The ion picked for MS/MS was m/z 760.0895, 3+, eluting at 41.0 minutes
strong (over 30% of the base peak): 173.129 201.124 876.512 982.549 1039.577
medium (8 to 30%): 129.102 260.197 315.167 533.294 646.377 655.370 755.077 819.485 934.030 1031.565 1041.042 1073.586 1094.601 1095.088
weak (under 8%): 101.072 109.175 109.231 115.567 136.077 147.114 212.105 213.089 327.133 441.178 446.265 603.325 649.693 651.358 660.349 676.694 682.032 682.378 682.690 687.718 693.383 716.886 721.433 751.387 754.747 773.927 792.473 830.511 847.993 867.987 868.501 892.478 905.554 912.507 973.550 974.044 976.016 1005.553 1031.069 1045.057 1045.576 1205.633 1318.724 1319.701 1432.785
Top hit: TVNPDNPVRVLNEAILSGELK (99%)
PTMs: none
Theoretical neutral mass: 2277.2329 Da
Precursor neutral mass: 2277.247 Da
Order not fixed by the main ion series: T1-V2, P7-V8, R9-L11, A14-I15, G18-E19
Ion assignments: y1-H2O 129.102, y1 147.114, a2 173.129, b2 201.124, NP internal 212.105, PD internal 213.089, y2 260.197, b3 315.167, NPD internal 327.133, NPDN internal 441.178, y4 446.265, y5 533.294, b11++ 603.325, y6 646.377, b12-H2O++ 651.358, y18+++ 655.370, b12++ 660.349, y19+++ 693.383, y13++ 721.433, b14-H2O++ 751.387, y15++ 819.485, y8 830.511, y16-NH3++ 867.987, y16++ 876.512, y17++ 934.030, y18-H2O++ 973.550, y18-NH3++ 974.044, y18++ 982.549, y19-NH3++ 1031.069, y19-NH3++ 13C 1031.565, y19++ 1039.577, y10 1073.586, b12 1319.701

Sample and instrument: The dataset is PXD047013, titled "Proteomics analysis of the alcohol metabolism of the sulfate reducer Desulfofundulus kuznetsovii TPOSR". The sample derives from Desulfofundulus sp. TPOSR. The study asks which enzymes a newly isolated thermophilic sulfate reducer uses to oxidise methanol, since its methyl transferase operon is incomplete. Cells were grown with sulfate and methanol, ethanol or lactate as electron donor, in medium with or without cobalt and vitamin B12, and whole-cell proteomes were compared by label-free quantification. Experimental condition: strain: TPOSR (DSM 110707); genome: GCF_011393055.1; material: cells; treatment: lactate (20 mM) as electron donor; time: mid-exponential phase. Proteins were cut into peptides with trypsin. The instrument was Orbitrap Exploris 480, and the fragmentation method was HCD.